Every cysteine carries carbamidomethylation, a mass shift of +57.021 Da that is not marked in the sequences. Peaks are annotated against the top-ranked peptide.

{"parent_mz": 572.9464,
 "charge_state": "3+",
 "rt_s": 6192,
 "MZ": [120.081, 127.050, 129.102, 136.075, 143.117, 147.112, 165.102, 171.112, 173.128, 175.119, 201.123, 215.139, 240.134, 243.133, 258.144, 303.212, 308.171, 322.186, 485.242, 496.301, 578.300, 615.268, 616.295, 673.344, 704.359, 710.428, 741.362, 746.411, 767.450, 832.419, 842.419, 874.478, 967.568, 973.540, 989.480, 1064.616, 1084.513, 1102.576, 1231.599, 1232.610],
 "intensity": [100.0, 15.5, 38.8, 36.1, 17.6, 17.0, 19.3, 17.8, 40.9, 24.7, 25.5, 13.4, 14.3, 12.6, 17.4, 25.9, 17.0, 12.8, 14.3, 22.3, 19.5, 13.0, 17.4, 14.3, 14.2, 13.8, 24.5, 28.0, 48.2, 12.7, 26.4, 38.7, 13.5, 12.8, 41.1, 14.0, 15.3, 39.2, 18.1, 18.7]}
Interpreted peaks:
147.112	y1
704.359	y5
832.419	y6
485.242	y7 2+
1084.513	y8
616.295	y9 2+
129.102	y1-H2O
258.144	y2-H2O
120.081	Imm-F
Putative IDs: {"GDSLIFDHQWELEK": "90%"}
PTMs: none; Molecular formula: C78H113N19O25; Calculated monoisotopic mass: 1715.8155 Da; Precursor error: +1.1 ppm; Intensity explained: 26%; Bonds covered: 6 of 13; Neutral mass: 1715.817 Da; Residues the ladder does not order: G1-I5, W10-E13

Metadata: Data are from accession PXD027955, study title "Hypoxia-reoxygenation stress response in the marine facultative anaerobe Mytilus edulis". Derived from Mytilus edulis. Conditions of this sample: material: digestive gland mitochondria; extract: phosphoprotein enrichment; treatment: normoxic control. Protease: trypsin. Acquisition instrument: Q Exactive.